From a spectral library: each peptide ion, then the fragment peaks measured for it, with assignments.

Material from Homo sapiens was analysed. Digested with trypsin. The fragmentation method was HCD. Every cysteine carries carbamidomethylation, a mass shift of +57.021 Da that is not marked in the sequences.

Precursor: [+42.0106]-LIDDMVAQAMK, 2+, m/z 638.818
- 1121.536;14% y10+
- 1109.705;8%
- 1033.562;9%
- 1008.449;62% y9+
- 997.533;4%
- 962.632;9%
- 925.481;4%
- 893.428;12% y8+
- 850.449;5%
- 834.506;11%
- 832.952;11%
- 832.462;9%
- 805.385;6%
- 778.412;7%
- 748.378;7%
- 731.317;8%
- 721.436;9%
- 716.437;5%
- 702.304;4%
- 686.357;8%
- 669.397;7%
- 647.351;12% y6+
- 622.365;8%
- 581.359;4%
- 577.274;13%
- 551.325;5%
- 548.285;19% y5+
- 532.215;7%
- 499.242;14% b4+
- 477.247;11% y4+
- 461.170;12% internal DDMV
- 423.265;5%
- 412.261;6%
- 384.220;7% b3+
- 362.104;8% internal DDM
- 349.194;7% y3+
- 327.130;16%
- 310.178;14%
- 299.175;7% internal VAQ
- 278.155;4% y2+
- 276.175;5%
- 271.142;5% internal AQA
- 269.188;8% b2+
- 251.151;47%
- 243.136;5%
- 241.191;54% a2+
- 229.102;5%
- 227.176;4%
- 223.180;4%
- 223.156;58%
- 212.104;6%
- 200.104;7% internal AQ
- 199.180;4%
- 195.186;4%
- 178.135;7%
- 175.119;5%
- 147.113;21% y1+
- 136.076;28%
- 130.087;9% y1-NH3+
- 129.102;43% y1-H2O+
- 128.107;100% a1+
- 120.081;23%
- 110.071;31%
- 104.053;8% immonium M
Certainty: 99%